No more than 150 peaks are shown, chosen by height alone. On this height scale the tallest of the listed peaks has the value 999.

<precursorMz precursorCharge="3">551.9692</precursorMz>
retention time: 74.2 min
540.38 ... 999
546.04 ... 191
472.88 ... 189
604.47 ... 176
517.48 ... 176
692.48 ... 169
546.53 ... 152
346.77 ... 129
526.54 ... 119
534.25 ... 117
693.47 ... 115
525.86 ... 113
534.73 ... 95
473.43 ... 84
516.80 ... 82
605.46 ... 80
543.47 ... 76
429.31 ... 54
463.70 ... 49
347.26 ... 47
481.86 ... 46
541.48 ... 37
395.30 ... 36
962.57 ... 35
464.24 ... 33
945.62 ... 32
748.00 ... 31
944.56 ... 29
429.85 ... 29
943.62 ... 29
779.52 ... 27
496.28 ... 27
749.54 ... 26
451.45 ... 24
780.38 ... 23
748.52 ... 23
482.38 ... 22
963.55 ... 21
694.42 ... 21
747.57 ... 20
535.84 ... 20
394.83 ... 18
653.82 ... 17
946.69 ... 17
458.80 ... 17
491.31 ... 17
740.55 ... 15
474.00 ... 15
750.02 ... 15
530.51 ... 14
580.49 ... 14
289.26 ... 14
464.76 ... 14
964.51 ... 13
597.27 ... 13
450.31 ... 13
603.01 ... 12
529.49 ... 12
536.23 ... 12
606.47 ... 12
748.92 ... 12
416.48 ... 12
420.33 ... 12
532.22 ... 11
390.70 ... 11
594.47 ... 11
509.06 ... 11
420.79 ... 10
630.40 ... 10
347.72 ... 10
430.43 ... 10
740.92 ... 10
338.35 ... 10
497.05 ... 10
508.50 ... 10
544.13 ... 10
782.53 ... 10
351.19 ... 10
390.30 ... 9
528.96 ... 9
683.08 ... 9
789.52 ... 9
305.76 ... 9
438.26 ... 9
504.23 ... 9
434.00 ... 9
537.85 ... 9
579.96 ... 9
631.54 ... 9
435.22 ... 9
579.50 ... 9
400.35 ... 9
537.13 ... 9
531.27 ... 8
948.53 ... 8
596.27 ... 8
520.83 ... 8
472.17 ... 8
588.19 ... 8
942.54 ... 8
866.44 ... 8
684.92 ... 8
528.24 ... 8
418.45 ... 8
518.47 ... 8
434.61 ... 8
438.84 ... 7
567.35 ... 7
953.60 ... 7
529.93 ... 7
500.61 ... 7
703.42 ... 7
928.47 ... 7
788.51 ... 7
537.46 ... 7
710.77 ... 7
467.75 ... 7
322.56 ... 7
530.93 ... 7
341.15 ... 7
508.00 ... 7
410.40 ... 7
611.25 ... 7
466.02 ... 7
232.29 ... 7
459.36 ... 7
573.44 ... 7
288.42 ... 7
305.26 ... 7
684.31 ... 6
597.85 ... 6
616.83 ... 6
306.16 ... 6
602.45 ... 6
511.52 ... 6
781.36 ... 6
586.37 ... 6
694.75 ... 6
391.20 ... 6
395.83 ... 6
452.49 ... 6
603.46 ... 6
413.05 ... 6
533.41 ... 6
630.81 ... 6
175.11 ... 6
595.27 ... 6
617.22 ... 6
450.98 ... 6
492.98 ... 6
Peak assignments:
mz,ion
395.30,y3 +GYR
496.28,y4 +T
692.48,y6 +PV
346.77,y6++
779.52,y7 +S
525.86,y10++ +PSS
604.47,b2 +[+304.2071]-WL
962.57,b6
481.86,b6++
516.80,y10-H2O++
944.56,b6-H2O
472.88,b6-H2O++
546.04,precursor-H2O+++
605.46,b2 iso1
963.55,b6 iso1
First choice: [+304.2071]-WLPSSSPVTGYR - very strong, 99%
Modifications: a TMTpro tag on the N-terminus | Molecular formula: C70[13C]7H117N17[15N]2O21 | Calculated monoisotopic mass: 1652.8847 Da | Precursor mass error: +0.6 ppm | From protein: Fibronectin (FN1, P02751) | Taxon: Homo sapiens | Neutral mass: 1652.886 Da | Residues whose order the peaks leave open: W1-L2, P3-S5, P7-V8, G10-R12

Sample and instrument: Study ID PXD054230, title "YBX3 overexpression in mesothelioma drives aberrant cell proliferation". In terms of species, the sample is from Homo sapiens. Conditions of this sample: material: cultured cells; extract: OOPS interface (RNA-bound proteins); mixed conditions: mesothelioma patient-derived cell lines 7T, 8T, 13T and healthy primary control cells. The proteins underwent trypsin digestion. These are CID spectra acquired on Orbitrap Fusion Lumos. MS2 resolution: low (0.5 m/z tolerance).